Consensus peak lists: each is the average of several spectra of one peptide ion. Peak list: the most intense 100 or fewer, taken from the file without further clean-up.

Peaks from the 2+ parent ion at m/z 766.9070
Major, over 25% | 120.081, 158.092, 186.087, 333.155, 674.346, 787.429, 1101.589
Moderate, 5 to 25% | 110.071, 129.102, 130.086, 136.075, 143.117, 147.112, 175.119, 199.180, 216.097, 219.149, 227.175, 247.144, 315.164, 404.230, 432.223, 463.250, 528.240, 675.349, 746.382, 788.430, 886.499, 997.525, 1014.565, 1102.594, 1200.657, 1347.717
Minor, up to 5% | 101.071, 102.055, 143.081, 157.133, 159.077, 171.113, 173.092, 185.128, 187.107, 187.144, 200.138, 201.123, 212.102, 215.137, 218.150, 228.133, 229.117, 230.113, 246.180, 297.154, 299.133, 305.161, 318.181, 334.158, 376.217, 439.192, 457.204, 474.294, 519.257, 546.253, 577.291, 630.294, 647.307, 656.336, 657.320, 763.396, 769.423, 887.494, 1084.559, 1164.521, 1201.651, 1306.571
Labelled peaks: Q immonium = 101.071, F immonium = 120.081, y1-H2O = 129.102, y1-NH3 = 130.086, int. AA = 143.081, y1 = 147.112, a2 = 158.092, int. SA = 159.077, b2 = 186.087, int. VS = 187.107, y2-H2O = 200.138, y2-NH3 = 201.123, int. PN = 212.102, int. SQ = 216.097, y2 = 218.150, int. FV-CO = 219.149, int. QV = 228.133, int. SAA = 230.113, int. FV = 247.144, int. VSQ-H2O = 297.154, int. PNS = 299.133, a3 = 305.161, int. VSQ = 315.164, int. AFV = 318.181, b3 = 333.155, b3 isotope = 334.158, y4 = 376.217, a4 = 404.230, b4 = 432.223, int. PNSSA = 457.204, y5 = 463.250, b5 = 519.257, int. PNSSAA = 528.240, y6 = 577.291, b6 = 647.307, y7-H2O = 656.336, y7-NH3 = 657.320, y7 = 674.346, y7 isotope = 675.349, b7 = 746.382, y8-H2O = 769.423, y8 = 787.429, y8 isotope = 788.430, y9 = 886.499, y9 isotope = 887.494, y10-NH3 = 997.525, y10 = 1014.565, y11-NH3 = 1084.559, y11 = 1101.589, y11 isotope = 1102.594, y12 = 1200.657, y12 isotope = 1201.651, y13 = 1347.717
Suggested sequence: [+57.0215]-GAFVSQVLPNSSAAK [firm]
PTMs: carbamidomethylation on the N-terminus
Monoisotopic mass: 1531.7995 Da
Bond coverage: 12 of 14
Protein match: Periplasmic serine endoprotease DegP (degP, P0C0V0)
Location: 313-327
Organism: Escherichia coli
Order not fixed by the main ion series: G1-A2, S12-A13

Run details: The sample originates from Escherichia coli. Fragmentation by HCD.